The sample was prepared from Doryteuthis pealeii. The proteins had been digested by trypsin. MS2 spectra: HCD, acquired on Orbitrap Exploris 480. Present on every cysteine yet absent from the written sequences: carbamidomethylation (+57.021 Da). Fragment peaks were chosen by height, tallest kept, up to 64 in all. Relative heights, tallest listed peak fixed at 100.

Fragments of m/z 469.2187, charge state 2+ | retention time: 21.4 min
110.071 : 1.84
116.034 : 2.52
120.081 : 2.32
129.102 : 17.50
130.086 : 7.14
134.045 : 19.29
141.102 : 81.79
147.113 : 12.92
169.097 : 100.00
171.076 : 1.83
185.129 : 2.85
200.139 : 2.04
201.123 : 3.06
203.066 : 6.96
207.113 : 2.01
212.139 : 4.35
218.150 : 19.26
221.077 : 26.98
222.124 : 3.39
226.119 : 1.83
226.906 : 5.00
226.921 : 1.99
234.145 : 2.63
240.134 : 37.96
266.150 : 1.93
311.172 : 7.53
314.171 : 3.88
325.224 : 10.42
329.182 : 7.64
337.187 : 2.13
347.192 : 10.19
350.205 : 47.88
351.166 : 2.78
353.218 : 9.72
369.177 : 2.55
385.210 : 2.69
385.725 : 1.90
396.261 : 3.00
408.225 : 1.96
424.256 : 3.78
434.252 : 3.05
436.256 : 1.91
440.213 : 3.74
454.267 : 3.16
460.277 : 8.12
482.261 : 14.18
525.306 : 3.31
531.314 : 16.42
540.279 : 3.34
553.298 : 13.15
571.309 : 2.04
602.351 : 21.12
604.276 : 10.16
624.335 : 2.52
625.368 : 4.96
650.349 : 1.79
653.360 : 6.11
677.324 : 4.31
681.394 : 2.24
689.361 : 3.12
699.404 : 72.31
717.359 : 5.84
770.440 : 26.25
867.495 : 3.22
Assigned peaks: 134.05: y1; 221.08: y2; 604.28: b6; 717.36: b7; 116.03: y1-H2O; 203.07: y2-H2O; 212.14: b2-CH4SO; 540.28: b6-CH4SO; 653.36: b7-CH4SO; 689.36: a7
Call: KM[Oxidation]DVGGLSD
P(correct): 0.55
Lower-ranked matches: anything else - 0.45